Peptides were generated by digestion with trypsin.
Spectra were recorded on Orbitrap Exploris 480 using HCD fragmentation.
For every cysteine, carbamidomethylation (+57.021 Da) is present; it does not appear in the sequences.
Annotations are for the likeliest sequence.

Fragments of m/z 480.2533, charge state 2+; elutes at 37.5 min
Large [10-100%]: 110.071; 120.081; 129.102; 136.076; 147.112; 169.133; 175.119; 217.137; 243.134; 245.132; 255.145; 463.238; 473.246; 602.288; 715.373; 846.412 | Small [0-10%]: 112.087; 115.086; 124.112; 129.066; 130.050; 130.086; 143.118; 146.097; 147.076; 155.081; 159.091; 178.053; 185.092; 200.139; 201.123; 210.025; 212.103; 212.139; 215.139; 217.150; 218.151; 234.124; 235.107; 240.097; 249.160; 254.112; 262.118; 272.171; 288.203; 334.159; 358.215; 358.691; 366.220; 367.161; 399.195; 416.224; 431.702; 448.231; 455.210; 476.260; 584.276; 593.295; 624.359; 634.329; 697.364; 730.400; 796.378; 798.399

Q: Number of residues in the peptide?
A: Length: 9 residues.

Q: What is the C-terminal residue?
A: Arginine, written R.

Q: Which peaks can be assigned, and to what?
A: 715.373 y7+, 217.137 a2+, 602.288 y6+, 473.246 y5+, 245.132 b2+, 846.412 y8+, 255.145 y2-NH3+, 175.119 y1+, 243.134 internal-LE, 215.139 internal-LE-CO, 272.171 y2+, 416.224 y4+, 584.276 y6-H2O+, 112.087 immonium R-NH3, 399.195 y4-NH3+, 358.215 b3+, 185.092 internal-SP, 697.364 y7-H2O+

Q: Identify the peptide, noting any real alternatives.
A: LMLEGGSPR (99%)

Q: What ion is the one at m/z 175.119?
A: At m/z 175.119 the ion is y1+, which denotes the last residue (R), charge 1+.

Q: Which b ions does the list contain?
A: b2 and b3.